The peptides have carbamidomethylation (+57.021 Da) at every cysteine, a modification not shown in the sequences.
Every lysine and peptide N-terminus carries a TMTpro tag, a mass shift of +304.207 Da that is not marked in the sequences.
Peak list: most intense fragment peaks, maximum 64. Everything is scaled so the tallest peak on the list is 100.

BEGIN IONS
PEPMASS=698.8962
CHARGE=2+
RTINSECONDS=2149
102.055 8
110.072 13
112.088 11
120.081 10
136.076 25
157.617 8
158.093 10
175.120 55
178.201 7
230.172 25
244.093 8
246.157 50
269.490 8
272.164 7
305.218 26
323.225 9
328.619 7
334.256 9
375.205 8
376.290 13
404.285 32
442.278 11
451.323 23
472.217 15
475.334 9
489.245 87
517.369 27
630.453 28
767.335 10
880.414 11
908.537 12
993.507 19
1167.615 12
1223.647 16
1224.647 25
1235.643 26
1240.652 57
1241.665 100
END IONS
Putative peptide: VLIYDNEAR - 0.99
Modified residues: only the fixed ones
Monoisotopic mass: 1395.7683 Da
Share of listed intensity explained: 54%
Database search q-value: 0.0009
Source protein: Citron Rho-interacting kinase (Cit, P49025)
Precursor neutral mass: 1395.778 Da
Order not shown by the fragments: Y4-D5
Assignments:
imm. E	102.055
imm. R-NH3	112.088
imm. Y	136.076
y1-NH3	158.093
y1	175.120
internal NE	244.093
y2	246.157
cleaved tag	305.218
y3	375.205
a1	376.290
b1	404.285
y4-NH3	472.217
y4	489.245
b2	517.369
b3	630.453
y6	767.335
y7	880.414
b5	908.537
y8	993.507

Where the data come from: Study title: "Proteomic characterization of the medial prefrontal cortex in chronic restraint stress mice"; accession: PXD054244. Taxonomy: Mus musculus. Experimental condition: material: medial prefrontal cortex. Cleavage enzyme: trypsin. MS instrument: Orbitrap Fusion Lumos.